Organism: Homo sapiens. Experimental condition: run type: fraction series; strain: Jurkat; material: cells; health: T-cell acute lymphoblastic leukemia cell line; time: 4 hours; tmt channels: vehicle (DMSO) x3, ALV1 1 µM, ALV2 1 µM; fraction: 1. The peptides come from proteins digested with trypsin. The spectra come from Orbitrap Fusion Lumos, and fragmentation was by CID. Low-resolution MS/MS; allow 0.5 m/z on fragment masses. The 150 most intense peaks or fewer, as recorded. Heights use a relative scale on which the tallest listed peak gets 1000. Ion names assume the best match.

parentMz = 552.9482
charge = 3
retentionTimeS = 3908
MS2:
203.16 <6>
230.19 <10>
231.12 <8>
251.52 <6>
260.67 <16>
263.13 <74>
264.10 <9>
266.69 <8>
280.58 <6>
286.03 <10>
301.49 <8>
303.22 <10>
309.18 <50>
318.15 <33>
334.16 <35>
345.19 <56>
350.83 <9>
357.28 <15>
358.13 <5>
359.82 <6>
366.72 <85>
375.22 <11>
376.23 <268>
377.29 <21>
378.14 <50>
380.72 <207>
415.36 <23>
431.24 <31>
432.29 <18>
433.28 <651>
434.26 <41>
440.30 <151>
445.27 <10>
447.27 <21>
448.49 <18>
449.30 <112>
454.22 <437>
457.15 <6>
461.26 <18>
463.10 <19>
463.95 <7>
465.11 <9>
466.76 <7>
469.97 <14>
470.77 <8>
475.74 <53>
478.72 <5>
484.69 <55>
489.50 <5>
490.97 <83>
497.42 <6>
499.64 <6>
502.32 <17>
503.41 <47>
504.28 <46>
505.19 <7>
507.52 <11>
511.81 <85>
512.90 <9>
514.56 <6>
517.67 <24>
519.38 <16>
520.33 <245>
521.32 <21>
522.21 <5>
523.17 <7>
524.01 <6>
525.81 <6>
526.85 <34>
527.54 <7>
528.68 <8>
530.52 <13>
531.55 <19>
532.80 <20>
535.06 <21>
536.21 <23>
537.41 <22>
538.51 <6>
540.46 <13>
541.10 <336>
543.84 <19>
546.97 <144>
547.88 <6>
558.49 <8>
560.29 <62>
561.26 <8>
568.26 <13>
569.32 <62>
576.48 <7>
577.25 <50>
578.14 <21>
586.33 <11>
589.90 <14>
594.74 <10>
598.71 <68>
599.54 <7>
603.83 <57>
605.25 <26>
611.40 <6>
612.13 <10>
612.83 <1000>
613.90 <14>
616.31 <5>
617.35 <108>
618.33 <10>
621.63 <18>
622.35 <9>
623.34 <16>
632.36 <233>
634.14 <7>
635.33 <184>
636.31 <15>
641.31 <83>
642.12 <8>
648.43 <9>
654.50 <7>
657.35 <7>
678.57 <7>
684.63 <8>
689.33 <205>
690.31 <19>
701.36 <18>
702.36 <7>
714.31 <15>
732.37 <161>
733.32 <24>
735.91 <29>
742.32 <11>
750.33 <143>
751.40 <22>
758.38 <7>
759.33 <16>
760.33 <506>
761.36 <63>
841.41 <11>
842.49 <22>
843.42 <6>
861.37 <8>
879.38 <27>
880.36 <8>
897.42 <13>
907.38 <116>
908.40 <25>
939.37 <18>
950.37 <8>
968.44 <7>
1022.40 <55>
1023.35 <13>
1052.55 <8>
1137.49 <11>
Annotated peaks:
376.23 y1
433.28 y2
520.33 y3
635.33 y4
318.15 y4^2+
750.33 y5
449.30 y6^2+
484.69 y7^2+
447.27 b2
560.29 b3
689.33 b4
760.33 b5
380.72 b5^2+
907.38 b6
454.22 b6^2+
1022.40 b7
511.81 b7^2+
569.32 b8^2+
612.83 b9^2+
641.31 b10^2+
617.35 y4-H2O
366.72 y5-H2O^2+
440.30 y6-H2O^2+
475.74 y7-H2O^2+
603.83 b9-H2O^2+
632.36 b10-H2O^2+
732.37 y5-H2O or a5
546.97 precursor-H2O^3+
377.29 y1 M+1
434.26 y2 M+1
521.32 y3 M+1
561.26 b3 M+1
618.33 y4-H2O M+1
636.31 y4 M+1
690.31 b4 M+1
751.40 y5 M+1
761.36 b5 M+1
908.40 b6 M+1
1023.35 b7 M+1
Possible sequences:
#1 [+229.1629]-GC[+57.0215]IEAFDDSGK[+229.1629] (0.99)
Calculated mass: 1655.8231 Da; Precursor error: -0.2 ppm; Intensity explained: 73%; Bond coverage: 9 of 10; Protein: RAS guanyl-releasing protein 2 (RASGRP2, Q7LDG7); Taxon: Homo sapiens; Precursor neutral mass: 1655.823 Da; Residues the ladder does not order: G1-C2